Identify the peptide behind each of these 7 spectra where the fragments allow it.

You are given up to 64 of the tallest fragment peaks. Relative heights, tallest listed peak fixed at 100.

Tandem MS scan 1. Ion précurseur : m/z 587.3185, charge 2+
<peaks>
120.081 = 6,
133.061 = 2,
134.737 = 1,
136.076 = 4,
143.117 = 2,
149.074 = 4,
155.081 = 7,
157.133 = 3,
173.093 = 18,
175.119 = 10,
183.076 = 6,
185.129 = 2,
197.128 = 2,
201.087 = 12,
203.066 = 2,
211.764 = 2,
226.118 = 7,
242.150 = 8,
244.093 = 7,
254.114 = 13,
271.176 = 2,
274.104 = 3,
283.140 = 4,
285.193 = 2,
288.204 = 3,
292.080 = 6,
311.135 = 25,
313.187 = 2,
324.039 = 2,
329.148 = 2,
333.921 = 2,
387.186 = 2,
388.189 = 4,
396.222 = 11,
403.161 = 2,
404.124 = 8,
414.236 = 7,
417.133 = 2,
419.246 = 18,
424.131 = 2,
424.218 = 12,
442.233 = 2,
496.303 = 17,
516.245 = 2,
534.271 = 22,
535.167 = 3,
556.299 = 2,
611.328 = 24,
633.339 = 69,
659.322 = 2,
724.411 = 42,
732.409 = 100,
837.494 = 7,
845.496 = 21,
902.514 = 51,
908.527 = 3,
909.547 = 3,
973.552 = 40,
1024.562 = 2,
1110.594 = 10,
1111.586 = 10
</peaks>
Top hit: EAAGIVVDMIR
Conf.: toss-up, 50%
Competing matches: EAAGLVVDMIR (toss-up, 50%)
Measured neutral mass: 1172.622 Da
Peak assignments for the leading candidate:
175.12  y(1)
288.20  y(2)
419.25  y(3)
534.27  y(4)
633.34  y(5)
732.41  y(6)
845.50  y(7)
902.51  y(8)
973.55  y(9)
201.09  b(2)
329.15  b(4)
442.23  b(5)
271.18  y(2)-NH3
183.08  b(2)-H2O
254.11  b(3)-H2O
311.14  b(4)-H2O
424.22  b(5)-H2O
173.09  a(2)
414.24  a(5)
242.15  int AGI
313.19  int AAGI

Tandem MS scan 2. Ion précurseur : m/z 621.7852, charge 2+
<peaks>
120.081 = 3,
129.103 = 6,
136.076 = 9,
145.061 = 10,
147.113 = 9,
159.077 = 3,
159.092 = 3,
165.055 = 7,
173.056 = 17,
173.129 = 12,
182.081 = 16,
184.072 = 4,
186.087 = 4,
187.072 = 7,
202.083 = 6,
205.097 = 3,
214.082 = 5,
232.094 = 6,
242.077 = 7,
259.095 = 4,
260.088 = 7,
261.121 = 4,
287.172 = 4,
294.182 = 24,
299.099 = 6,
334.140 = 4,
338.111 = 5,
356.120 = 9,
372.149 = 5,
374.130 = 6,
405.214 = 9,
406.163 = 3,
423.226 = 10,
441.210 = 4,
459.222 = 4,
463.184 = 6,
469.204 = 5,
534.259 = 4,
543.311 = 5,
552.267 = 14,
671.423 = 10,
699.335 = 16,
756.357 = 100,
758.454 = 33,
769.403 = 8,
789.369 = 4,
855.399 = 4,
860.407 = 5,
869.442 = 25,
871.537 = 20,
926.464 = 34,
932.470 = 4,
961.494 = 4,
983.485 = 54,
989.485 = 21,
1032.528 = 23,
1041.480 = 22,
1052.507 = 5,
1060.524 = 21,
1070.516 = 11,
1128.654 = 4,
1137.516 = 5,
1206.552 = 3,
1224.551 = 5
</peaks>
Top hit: DGSGGLGFEEFK
Conf.: near certain, 99%
PTMs: none
Error: -0.5 ppm
Bonds covered: 10 of 11
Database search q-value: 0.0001
Measured neutral mass: 1241.556 Da
Peak assignments:
147.11  y(1)
294.18  y(2)
423.23  y(3)
552.27  y(4)
699.34  y(5)
756.36  y(6)
869.44  y(7)
926.46  y(8)
983.49  y(9)
1070.52  y(10)
173.06  b(2)
260.09  b(3)
374.13  b(5)
129.10  y(1)-H2O
405.21  y(3)-H2O
534.26  y(4)-H2O
1052.51  y(10)-H2O
242.08  b(3)-H2O
299.10  b(4)-H2O
356.12  b(5)-H2O
469.20  b(6)-H2O
145.06  a(2)
232.09  a(3)
184.07  int GSG-H2O
202.08  int GSG
205.10  int GF
259.10  int EE
334.14  int GFE
406.16  int FEE
463.18  int GFEE
120.08  imm F

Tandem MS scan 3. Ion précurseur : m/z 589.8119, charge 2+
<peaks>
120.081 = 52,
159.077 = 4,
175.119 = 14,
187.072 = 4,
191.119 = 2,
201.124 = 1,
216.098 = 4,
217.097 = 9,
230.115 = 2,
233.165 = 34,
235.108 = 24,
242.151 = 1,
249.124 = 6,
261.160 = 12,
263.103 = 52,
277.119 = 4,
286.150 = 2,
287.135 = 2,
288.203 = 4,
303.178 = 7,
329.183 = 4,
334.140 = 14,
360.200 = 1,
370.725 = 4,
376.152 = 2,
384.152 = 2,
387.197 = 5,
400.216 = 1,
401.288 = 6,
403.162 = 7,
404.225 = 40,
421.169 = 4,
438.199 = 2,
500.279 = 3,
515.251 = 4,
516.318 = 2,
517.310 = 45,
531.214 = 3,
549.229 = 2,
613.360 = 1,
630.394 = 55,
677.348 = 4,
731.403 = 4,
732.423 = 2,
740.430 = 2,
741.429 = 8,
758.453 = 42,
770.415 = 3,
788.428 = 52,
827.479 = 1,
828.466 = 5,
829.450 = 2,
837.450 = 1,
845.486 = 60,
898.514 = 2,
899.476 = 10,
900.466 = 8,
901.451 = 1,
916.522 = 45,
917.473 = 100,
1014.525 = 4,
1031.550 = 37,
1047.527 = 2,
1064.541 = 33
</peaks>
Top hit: YQEQLITAGR
Conf.: likely, 70%
Competing matches: something else (long shot, 30%)
Measured neutral mass: 1177.609 Da
Peak assignments:
175.12  y(1)
303.18  y(3)
404.23  y(4)
517.31  y(5)
630.39  y(6)
758.45  y(7)
421.17  b(3)
549.23  b(4)
286.15  y(3)-NH3
387.20  y(4)-NH3
500.28  y(5)-NH3
741.43  y(7)-NH3
370.73  y(7)-H2O(2+)
403.16  b(3)-H2O
230.12  int TAG

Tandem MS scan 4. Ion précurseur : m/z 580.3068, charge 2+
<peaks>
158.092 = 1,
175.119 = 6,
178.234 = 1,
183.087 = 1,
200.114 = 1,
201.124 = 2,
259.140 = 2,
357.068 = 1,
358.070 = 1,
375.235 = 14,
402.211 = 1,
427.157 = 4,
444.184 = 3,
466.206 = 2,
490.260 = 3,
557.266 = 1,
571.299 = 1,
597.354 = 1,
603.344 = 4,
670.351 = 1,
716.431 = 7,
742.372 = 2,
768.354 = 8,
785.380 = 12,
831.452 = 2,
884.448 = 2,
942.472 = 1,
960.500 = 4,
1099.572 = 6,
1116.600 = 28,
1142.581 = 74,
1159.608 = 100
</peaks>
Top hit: TRPSDIDISR
Conf.: very likely, 90%
PTMs: none
Error: -0.2 ppm
Bonds covered: 4 of 9
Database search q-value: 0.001
Measured neutral mass: 1158.599 Da
Peak assignments:
175.12  y(1)
375.24  y(3)
490.26  y(4)
603.34  y(5)
557.27  b(5)
670.35  b(6)
785.38  b(7)
158.09  y(1)-NH3
884.45  y(8)-H2O
768.35  b(7)-NH3
571.30  p-H2O(2+)
1159.61  p

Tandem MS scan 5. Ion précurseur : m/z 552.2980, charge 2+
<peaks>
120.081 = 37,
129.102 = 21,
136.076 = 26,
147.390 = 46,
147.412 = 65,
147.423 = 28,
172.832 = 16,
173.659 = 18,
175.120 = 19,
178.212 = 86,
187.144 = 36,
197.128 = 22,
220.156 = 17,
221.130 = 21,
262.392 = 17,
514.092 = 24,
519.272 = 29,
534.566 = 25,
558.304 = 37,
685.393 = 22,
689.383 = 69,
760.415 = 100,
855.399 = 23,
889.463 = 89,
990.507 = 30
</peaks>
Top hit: LTEAGLC[+57.0215]ALR
Conf.: near certain, 99%
PTMs: carbamidomethylation on C7
Error: +0.9 ppm
Bonds covered: 6 of 9
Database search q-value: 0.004
Measured neutral mass: 1102.581 Da
Peak assignments:
175.12  y(1)
519.27  y(4)
689.38  y(6)
760.42  y(7)
889.46  y(8)
990.51  y(9)
197.13  b(2)-H2O
187.14  a(2)

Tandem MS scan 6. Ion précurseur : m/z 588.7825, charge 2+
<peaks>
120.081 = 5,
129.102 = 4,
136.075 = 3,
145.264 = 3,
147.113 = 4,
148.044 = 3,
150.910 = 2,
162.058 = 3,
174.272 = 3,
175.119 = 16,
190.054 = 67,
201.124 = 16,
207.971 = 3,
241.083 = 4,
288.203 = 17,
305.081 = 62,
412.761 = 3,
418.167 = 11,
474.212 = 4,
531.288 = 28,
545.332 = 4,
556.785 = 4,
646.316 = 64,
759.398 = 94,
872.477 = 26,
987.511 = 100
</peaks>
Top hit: [+42.0106]-M[+15.9949]DLLDNEIR
Conf.: near certain, 99%
PTMs: acetylation on the N-terminus and oxidation on M1
Error: +1.0 ppm
Bonds covered: 7 of 8
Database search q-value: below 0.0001
Measured neutral mass: 1175.550 Da
Peak assignments:
175.12  y(1)
288.20  y(2)
531.29  y(4)
646.32  y(5)
759.40  y(6)
872.48  y(7)
987.51  y(8)
190.05  b(1)
305.08  b(2)
418.17  b(3)
241.08  b(2)-CH4SO
162.06  a(1)
556.79  p-CH4SO(2+)

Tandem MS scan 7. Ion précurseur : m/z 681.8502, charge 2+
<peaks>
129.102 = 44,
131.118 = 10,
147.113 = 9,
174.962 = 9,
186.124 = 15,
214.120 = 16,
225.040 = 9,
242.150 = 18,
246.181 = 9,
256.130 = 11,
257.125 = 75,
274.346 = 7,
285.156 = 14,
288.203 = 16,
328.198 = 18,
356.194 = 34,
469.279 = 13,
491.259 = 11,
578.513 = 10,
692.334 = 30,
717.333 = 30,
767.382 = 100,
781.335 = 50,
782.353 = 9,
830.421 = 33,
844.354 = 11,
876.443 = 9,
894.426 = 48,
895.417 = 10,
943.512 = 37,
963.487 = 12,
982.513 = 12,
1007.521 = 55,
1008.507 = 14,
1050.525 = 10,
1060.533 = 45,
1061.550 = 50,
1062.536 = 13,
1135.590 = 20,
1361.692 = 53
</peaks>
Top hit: AANVLLSEM[+15.9949]GDVK
Conf.: near certain, 99%
PTMs: oxidation on M9
Error: -0.2 ppm
Bonds covered: 6 of 12
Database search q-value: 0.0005
Measured neutral mass: 1361.686 Da
Peak assignments:
147.11  y(1)
246.18  y(2)
781.34  y(7)
894.43  y(8)
1007.52  y(9)
257.13  b(3)
356.19  b(4)
469.28  b(5)
129.10  y(1)-H2O
943.51  y(9)-CH4SO
328.20  a(4)
285.16  int ANV

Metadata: Species in the dataset: Spodoptera frugiperda and Trichoplusia ni. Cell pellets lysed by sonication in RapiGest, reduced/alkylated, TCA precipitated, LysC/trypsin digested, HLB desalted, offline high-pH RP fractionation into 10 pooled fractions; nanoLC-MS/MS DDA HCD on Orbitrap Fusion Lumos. The protease here was trypsin. The peak lists were processed by MaxQuant, which moves fragments of known charge to their 1+ m/z.